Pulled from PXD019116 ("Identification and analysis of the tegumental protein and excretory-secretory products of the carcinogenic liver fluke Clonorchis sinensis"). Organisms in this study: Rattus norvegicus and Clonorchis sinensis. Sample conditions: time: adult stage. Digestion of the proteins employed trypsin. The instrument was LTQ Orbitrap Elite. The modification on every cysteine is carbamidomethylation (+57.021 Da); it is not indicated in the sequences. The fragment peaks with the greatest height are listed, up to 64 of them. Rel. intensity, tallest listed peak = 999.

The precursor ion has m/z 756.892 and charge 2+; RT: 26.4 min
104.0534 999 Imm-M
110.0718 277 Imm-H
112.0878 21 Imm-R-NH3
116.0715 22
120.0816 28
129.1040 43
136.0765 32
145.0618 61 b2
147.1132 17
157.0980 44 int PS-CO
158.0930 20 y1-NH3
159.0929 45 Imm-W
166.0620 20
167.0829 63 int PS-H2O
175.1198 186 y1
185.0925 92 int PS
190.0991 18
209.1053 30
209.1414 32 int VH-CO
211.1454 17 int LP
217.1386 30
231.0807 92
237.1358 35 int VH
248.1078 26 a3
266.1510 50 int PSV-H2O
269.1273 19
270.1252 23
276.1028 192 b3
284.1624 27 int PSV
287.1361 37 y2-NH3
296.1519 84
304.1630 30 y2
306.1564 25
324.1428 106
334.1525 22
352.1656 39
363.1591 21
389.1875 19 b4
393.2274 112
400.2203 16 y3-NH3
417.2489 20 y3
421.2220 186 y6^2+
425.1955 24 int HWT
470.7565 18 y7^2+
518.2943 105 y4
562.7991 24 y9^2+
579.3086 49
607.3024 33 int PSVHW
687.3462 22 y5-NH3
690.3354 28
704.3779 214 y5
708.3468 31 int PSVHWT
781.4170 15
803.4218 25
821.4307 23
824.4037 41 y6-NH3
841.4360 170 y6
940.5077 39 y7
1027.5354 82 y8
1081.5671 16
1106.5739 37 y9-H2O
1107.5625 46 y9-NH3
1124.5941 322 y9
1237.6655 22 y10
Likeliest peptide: SGMLPSVHWTIER
P(correct): 0.99
Calculated mass: 1511.7555 Da
Matched intensity: 80%
Protein match: Succinate dehydrogenase flavoprotein subunit 4 SDH4 (CSKR_102019, A0A8T1MXC2)
Position in protein: 48-60
Species: Clonorchis sinensis
Observed mass: 1511.769 Da
Order not shown by the fragments: S1-G2